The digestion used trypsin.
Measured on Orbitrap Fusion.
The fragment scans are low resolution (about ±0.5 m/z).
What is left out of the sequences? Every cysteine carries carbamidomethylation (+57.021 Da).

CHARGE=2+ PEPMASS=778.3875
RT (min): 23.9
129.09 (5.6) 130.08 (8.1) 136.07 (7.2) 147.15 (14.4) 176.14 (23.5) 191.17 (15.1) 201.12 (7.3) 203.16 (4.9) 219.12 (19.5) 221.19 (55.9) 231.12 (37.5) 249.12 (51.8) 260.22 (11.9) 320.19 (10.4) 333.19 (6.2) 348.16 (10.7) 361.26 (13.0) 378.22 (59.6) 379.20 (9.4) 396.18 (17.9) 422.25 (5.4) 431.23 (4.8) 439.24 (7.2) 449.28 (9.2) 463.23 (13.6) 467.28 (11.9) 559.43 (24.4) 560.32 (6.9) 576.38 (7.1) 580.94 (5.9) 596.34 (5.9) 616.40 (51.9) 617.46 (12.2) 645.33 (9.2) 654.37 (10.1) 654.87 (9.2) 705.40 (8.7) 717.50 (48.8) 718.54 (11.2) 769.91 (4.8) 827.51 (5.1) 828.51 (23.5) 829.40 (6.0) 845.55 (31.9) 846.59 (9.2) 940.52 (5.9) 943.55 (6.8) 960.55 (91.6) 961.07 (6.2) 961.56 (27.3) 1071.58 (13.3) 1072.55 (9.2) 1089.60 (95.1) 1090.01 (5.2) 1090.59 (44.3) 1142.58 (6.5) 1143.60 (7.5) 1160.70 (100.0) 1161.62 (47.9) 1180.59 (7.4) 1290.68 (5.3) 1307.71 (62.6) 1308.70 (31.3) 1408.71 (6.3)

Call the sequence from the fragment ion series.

Since the precursor at m/z 778.3875 has charge 2+, its neutral mass is 1554.760 Da.

With water plus a proton (19.018) as the starting point, the y ladder from the C-terminus reads:
y1 147.15: +128.13 = K/Q
y2 260.22: +113.07 = L/I
y3 361.26: +101.04 = T
y5 559.43: +198.17 = a gap that may be P + T, or V + V (this step gives no order)
y6 616.40: +56.97 = G
y7 717.50: +101.10 = T
y8 845.55: +128.05 = K/Q
y9 960.55: +115.00 = D
y10 1089.60: +129.05 = E
y11 1160.70: +71.10 = A
y12 1307.71: +147.01 = F
y13 1408.71: +101.00 = T
Going from the last y ion to the whole peptide (MH+): 147.06 = F

b ladder as read from the N-terminus, with a proton (1.007) as the base:
b2 249.12: +248.11 = a gap that may be F + T, or M(+15.99) + T (this step gives no order)
b3 396.18: +147.06 = F
b4 467.28: +71.10 = A
b5 596.34: +129.06 = E
b(n) 940.52: +344.18 = an unassigned stretch

That gives FTFAED(K/Q)TG[198.17]TL(K/Q); these steps do not settle the rest. Mass does not tell L from I, so L stands for either.

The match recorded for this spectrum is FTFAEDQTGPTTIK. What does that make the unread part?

198.17 Da is PT, whose residues add up to 198.100.
The whole peptide comes to 1554.757 Da, against 1554.760 measured.

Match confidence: 0.99
Matched peaks: 147.15: y1, 260.22: y2, 361.26: y3, 559.43: y5, 616.40: y6, 717.50: y7, 845.55: y8, 960.55: y9, 1089.60: y10, 1160.70: y11, 580.94: y11++, 1307.71: y12, 654.37: y12++, 1408.71: y13, 249.12: b2, 396.18: b3, 467.28: b4, 596.34: b5, 940.52: b8, 129.09: y1-H2O, 130.08: y1-NH3, 827.51: y8-H2O, 828.51: y8-NH3, 943.55: y9-NH3, 1071.58: y10-H2O, 1142.58: y11-H2O, 1143.60: y11-NH3, 1290.68: y12-NH3, 645.33: y12-H2O++, 231.12: b2-H2O, 378.22: b3-H2O, 449.28: b4-H2O, 221.19: a2, 439.24: a4, 379.20: b3-H2O isotope, 560.32: y5 isotope, 617.46: y6 isotope, 718.54: y7 isotope, 829.40: y8-NH3 isotope, 846.59: y8 isotope, 1161.62: y11 isotope, 1308.70: y12 isotope